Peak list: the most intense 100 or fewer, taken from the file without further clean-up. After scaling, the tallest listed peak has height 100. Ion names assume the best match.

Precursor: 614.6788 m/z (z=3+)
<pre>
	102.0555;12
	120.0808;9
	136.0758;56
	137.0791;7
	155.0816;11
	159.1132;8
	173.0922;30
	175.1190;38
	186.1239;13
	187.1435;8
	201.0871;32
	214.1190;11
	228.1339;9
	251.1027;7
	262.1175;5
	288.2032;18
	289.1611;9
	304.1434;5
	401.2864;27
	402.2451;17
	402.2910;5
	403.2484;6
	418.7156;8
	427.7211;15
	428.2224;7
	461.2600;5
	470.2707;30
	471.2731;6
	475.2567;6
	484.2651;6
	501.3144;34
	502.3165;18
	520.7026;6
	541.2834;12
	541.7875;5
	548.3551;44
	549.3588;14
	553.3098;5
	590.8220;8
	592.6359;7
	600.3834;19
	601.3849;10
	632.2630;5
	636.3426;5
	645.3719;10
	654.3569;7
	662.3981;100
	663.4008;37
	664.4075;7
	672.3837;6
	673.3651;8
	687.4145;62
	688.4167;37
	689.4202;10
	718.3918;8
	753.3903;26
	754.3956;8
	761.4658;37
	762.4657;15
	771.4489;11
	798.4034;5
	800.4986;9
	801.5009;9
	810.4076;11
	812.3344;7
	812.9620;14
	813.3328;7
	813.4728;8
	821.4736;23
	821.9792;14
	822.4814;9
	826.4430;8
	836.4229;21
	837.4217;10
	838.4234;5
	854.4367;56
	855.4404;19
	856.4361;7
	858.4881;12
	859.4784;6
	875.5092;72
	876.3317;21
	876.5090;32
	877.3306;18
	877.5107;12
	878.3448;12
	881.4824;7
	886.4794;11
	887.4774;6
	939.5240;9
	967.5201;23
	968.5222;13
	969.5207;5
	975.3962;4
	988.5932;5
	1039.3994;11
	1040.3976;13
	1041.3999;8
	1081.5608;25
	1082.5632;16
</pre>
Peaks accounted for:
* 102.0555 = immonium E
* 120.0808 = immonium F
* 155.0816 = internal PG
* 173.0922 = a2
* 175.1190 = y1
* 186.1239 = internal NV-CO
* 201.0871 = b2
* 214.1190 = internal NV
* 228.1339 = internal LN
* 262.1175 = internal NF
* 288.2032 = y2
* 401.2864 = y3
* 402.2910 = y3+i
* 418.7156 = b8-H2O²⁺
* 427.7211 = b8²⁺
* 428.2224 = b8²⁺+i
* 470.2707 = b4
* 471.2731 = b4+i
* 475.2567 = b9-H2O²⁺
* 484.2651 = b9²⁺
* 541.2834 = b10²⁺
* 541.7875 = b10²⁺+i
* 548.3551 = y4
* 549.3588 = y4+i
* 590.8220 = b11²⁺
* 645.3719 = y5-NH3
* 662.3981 = y5
* 663.4008 = y5+i
* 664.4075 = y5+2i
* 753.3903 = b7
* 754.3956 = b7+i
* 761.4658 = y6
* 762.4657 = y6+i
* 812.9620 = y14-NH3²⁺
* 821.4736 = y14²⁺
* 821.9792 = y14²⁺+i
* 822.4814 = y14²⁺+2i
* 826.4430 = a8
* 836.4229 = b8-H2O
* 837.4217 = b8-H2O+i
* 838.4234 = b8-H2O+2i
* 854.4367 = b8
* 855.4404 = b8+i
* 856.4361 = b8+2i
* 858.4881 = y7-NH3
* 875.5092 = y7
* 876.5090 = y7+i
* 877.5107 = y7+2i
* 939.5240 = a9
* 967.5201 = b9
* 968.5222 = b9+i
* 969.5207 = b9+2i
* 988.5932 = y8
* 1081.5608 = b10
* 1082.5632 = b10+i
Call: AELRPGETLNVNFLLR
Confidence: near certain
Not ruled out: none close
Mods: none | Formula: C82H136N24O24 | Matched intensity: 65% | Backbone bonds with an ion: 11 of 15 | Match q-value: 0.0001 | Measured neutral mass: 1841.015 Da | Stretches of unproven order: A1-E2, L3-R4, P5-E7
Further peaks fit a co-eluting peptide: RM[Oxidation]PC[Carbamidomethyl]AEDYLSVVLNR [z=3] - y2 289.1611, b2 304.1434, y3 402.2451, y4 501.3144, y5 600.3834, b5 632.2630, y6 687.4145, y7 800.4986, b7 876.3317, b8 1039.3994

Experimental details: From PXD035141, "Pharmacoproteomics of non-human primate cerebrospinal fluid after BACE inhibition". Species of origin: Macaca mulatta. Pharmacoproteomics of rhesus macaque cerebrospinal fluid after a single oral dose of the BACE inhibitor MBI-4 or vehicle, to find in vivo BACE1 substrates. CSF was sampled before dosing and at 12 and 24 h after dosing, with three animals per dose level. CSF (50 µL) digested with LysC and trypsin by FASP, desalted on C18 STAGE tips. 1 µg peptides on EASY-nLC 1000, 50 cm C18 column, 270 min gradient, Q Exactive, top 10 fragmentation, label-free quantification. The sample: material: cerebrospinal fluid. For digestion, trypsin was used. Fragment spectra were generated by HCD and measured on Q Exactive.